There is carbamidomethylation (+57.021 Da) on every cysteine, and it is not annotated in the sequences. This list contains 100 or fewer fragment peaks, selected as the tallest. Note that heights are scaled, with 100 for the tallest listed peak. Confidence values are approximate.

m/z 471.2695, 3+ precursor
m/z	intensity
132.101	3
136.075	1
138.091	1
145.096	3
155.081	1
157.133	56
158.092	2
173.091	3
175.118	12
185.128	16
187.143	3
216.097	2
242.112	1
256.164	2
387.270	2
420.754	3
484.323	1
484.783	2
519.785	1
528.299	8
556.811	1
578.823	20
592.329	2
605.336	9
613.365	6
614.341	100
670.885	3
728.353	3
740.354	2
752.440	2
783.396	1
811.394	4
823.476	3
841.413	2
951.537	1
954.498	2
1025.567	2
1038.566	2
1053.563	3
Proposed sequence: AIATSQARPELVR, probability 99%
Mods: none
Molecular formula: C60H106N20O19
Error: -5.4 ppm
Backbone bonds with an ion: 9 of 12
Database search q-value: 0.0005
Source protein: Putative alanine dehydrogenase (ald, A0A060HIJ3)
Location: 362-374
Residues whose order the peaks leave open: A7-R8, P9-E10, L11-V12
Fragment ions:
mz,ion
614.34,y11++
157.13,a2+
578.82,y10++
185.13,b2+
175.12,y1+
605.34,y11-H2O++
528.30,y9++
613.37,y5+
823.48,y7-NH3+
670.89,y12++
173.09,int(AT)
420.75,y7++
145.10,int(AT-CO)
387.27,y3+
484.78,y8++
1038.57,y9-NH3+
256.16,b3+
158.09,y1-NH3+
216.10,int(SQ)
752.44,y6-NH3+
519.79,y9-NH3++
951.54,y8-NH3+
155.08,int(AT-H2O)

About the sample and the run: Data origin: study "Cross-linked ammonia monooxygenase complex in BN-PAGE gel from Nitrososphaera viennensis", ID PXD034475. The biological material was derived from Nitrososphaera viennensis EN76. Conditions of this sample: strain: EN76; material: membrane protein complex (ammonia monooxygenase band); treatment: DSSO cross-linking; medium: freshwater medium with ammonium chloride and pyruvate, continuous culture; extract: DDM membrane extract, BN-PAGE band 7. The protein sample was treated with trypsin for digestion. Note that the data were acquired on Q Exactive HF with HCD fragmentation.